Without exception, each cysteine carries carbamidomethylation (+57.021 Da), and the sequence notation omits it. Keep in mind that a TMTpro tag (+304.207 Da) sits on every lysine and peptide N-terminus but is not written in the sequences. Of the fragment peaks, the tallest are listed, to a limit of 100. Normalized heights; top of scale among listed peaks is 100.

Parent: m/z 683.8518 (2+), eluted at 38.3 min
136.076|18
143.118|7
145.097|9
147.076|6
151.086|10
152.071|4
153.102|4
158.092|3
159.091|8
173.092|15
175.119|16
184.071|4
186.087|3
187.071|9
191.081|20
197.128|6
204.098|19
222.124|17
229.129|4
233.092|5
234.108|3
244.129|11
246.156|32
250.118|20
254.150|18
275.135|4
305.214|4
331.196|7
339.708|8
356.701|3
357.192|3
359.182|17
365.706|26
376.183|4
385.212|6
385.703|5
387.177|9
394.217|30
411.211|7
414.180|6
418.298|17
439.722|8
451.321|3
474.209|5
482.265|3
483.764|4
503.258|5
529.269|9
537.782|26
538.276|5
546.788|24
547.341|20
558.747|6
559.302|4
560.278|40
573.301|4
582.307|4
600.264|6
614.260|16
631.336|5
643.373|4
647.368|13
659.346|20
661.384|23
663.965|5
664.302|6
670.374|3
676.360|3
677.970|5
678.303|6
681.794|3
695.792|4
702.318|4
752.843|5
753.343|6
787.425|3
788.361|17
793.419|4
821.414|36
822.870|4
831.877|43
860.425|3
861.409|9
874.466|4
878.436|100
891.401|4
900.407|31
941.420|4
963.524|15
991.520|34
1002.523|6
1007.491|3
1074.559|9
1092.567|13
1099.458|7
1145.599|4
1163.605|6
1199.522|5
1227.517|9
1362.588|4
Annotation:
y2 +AN: 204.098
y3 +A: 275.135
y4 +T: 376.183
b1 +L: 418.298
b2 +E: 547.341
b3 +N: 661.384
b4 +C: 821.414
b5 +G: 878.436
b6 +I: 991.520
b7 +T: 1092.567
b8 +A: 1163.605
y2-H2O: 186.087
y2-NH3: 187.071
b3-H2O: 643.373
b5-H2O: 860.425
b5-NH3: 861.409
b7-H2O: 1074.559
b8-H2O: 1145.599
a4: 793.419
a6: 963.524
TAA internal: 244.129
intact tag: 305.214
Potential peptides: {"LENCGITAAN": "99%"}
Theoretical neutral mass: 1365.6883 Da; Precursor error: +0.5 ppm; Bonds covered: 8 of 9; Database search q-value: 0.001; Protein's organism: Mus musculus; Measured neutral mass: 1365.689 Da; Termini: one end was not made by the enzyme

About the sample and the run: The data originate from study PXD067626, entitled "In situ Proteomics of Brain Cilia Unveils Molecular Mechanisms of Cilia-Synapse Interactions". The sample originates from Mus musculus. Conditions of this sample: extract: streptavidin-enriched biotinylated proteins; fraction: fraction 3. The proteins were cleaved with trypsin. MS2 fragmentation method: HCD.